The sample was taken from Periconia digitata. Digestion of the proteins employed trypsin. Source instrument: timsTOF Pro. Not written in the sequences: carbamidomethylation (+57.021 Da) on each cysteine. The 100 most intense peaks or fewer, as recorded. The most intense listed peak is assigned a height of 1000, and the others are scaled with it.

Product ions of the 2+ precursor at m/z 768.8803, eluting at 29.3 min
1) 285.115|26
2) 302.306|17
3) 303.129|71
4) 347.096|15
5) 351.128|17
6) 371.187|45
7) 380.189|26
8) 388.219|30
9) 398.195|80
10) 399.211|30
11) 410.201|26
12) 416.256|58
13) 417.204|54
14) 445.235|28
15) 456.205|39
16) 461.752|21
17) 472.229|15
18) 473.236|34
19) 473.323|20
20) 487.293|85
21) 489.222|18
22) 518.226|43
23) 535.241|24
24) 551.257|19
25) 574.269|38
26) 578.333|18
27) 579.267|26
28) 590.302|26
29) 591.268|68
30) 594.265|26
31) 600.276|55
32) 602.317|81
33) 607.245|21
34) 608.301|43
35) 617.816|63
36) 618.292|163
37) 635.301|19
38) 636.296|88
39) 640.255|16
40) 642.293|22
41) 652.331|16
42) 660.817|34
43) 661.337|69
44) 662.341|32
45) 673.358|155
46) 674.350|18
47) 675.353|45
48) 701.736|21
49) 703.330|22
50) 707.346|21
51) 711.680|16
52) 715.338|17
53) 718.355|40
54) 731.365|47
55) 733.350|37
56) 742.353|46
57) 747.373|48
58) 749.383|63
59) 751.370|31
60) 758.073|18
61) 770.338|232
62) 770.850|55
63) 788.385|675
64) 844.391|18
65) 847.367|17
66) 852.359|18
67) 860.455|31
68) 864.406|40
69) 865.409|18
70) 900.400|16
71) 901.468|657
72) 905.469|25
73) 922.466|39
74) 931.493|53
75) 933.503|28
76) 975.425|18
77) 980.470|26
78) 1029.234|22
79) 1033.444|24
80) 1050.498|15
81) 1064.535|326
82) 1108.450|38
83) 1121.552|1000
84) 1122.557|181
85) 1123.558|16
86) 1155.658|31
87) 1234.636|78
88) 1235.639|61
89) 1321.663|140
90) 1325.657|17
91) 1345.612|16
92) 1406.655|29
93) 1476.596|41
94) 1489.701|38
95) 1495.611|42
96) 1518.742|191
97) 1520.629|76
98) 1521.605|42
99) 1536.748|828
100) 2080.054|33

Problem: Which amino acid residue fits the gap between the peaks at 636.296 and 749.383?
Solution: Gap of 113.087 observed, consistent with residue mass 113.084 for leucine or isoleucine (L/I).

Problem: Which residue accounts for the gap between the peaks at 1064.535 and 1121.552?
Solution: They sit 57.017 apart, and that matches glycine (G) (residue mass 57.021).

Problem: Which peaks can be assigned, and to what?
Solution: y3 (416.256), y4 (487.293), y5 (602.317), y6 (673.358), y7 (788.385), y8 (901.468), y9 (1064.535), y10 (1121.552), y11 (1234.636), y11++ (617.816), y12 (1321.663), y12++ (661.337), y13++ (718.355), b3 (303.129), b5 (473.236), b6 (636.296), b7 (749.383), b8 (864.406), y12-H2O++ (652.331), b3-H2O (285.115), b4-H2O (398.195), b5-NH3 (456.205), b6-H2O (618.292), b7-H2O (731.365), b8-NH3 (847.367), b10-NH3 (1033.444), b13-NH3 (1345.612), a5 (445.235), a6 (608.301), prec (1536.748), b8 isotope (865.409), y10 isotope (1122.557), y10 2nd isotope (1123.558), y11 isotope (1235.639)

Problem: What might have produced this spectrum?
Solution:
#1 TNSIGYLDADALQR (very strong, 99%)